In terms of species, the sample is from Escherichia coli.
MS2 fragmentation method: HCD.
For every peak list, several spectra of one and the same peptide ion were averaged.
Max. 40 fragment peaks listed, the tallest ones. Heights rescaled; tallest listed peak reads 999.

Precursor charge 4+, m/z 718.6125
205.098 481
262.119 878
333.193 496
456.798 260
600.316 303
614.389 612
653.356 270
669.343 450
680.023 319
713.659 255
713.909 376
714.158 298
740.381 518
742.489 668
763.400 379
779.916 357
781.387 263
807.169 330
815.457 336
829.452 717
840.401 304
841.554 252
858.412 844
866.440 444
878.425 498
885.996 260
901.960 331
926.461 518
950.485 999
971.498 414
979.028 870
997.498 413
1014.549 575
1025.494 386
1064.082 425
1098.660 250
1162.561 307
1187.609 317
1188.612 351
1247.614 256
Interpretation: YHSLVGSN(+0.98)IPAGLTINAHFN(+0.98)GMVMAVR
Reliability: 0.70
Alternatives: YHSLVGSNIPAGLTIN(+0.98)AHFN(+0.98)GMVMAVR (prob. 0.15)
Matched peaks (first sequence): y7 at 763.40, y8 at 878.43, y9 at 1025.49, y10 at 1162.56, y14++ at 781.39, y16++ at 866.44, y17++ at 901.96, y18++ at 950.49, b5 at 600.32